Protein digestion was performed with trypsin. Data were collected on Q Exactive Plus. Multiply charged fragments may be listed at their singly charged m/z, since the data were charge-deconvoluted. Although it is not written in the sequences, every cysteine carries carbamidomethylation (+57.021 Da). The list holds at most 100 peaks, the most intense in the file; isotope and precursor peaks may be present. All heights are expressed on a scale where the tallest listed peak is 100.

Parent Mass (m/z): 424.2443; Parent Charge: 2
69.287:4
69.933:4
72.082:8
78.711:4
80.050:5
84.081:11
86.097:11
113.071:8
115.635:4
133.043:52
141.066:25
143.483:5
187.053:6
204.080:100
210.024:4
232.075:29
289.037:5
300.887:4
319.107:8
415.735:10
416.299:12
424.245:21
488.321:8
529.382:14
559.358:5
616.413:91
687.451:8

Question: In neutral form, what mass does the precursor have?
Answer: A neutral mass of 846.474 Da follows from (m/z − 1.00728) × 2.

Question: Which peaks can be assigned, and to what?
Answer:
84.08 K-NH3 immonium
86.10 L/I immonium
133.04 a1
204.08 a2
232.08 b2
319.11 b3
415.74 precursor-NH3^2+
416.30 y3
424.25 precursor^2+
529.38 y4
616.41 y5
687.45 y6

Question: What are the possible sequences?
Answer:
#1 CASLLRK, probability 0.99